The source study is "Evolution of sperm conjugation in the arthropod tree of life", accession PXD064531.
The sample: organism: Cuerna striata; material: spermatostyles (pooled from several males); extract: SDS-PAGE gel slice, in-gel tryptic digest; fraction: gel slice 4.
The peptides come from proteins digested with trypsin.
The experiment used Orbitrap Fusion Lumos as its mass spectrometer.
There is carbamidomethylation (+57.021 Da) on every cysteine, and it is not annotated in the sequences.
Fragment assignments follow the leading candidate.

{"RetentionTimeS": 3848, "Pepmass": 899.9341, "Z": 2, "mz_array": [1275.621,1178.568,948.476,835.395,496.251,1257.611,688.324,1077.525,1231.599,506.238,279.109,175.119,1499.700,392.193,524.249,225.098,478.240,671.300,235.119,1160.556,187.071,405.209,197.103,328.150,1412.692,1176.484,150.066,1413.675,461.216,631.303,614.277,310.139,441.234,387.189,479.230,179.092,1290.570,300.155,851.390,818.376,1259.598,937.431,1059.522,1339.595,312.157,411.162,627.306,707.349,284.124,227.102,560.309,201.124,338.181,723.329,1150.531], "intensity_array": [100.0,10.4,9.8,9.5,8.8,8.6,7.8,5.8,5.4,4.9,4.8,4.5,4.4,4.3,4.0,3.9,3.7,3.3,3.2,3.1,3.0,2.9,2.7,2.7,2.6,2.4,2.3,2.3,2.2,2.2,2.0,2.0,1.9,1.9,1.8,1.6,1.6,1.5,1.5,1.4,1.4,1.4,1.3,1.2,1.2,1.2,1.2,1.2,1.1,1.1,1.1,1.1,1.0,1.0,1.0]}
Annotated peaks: y1 +R at 175.119; y3 +TE at 405.209; y5 +PE at 631.303; y6 +G at 688.324; y7 +F at 835.395; y8 +L at 948.476; y9 +E at 1077.525; y10 +T at 1178.568; y11 +P at 1275.621; y12 +H at 1412.692; y13 +S at 1499.700; b2 +GE at 187.071; b3 +I at 300.155; b4 +S at 387.189; b5 +H at 524.249; b8 +PTE at 851.390; y5-NH3 at 614.277; y6-NH3 at 671.300; y7-NH3 at 818.376; y9-H2O at 1059.522; y10-H2O at 1160.556; y11-H2O at 1257.611; b5-H2O at 506.238; a5 at 496.251; int(SH-CO) at 197.103; int(IS) at 201.124; int(SH) at 225.098; int(PE) at 227.102; int(HP) at 235.119; int(GPE) at 284.124; int(PTE-H2O) at 310.139; int(PTE) at 328.150; int(ISH) at 338.181; int(PTEL) at 441.234
Putative IDs:
* GEISHPTELFGPETER | 99%
Modifications: none | Calculated monoisotopic mass: 1797.8533 Da | Mass error: +0.2 ppm | Bond coverage: 12 of 15 | Protein match: NADH dehydrogenase [ubiquinone] 1 alpha subcomplex subunit 7 (g.14572, A0A1B6EN85)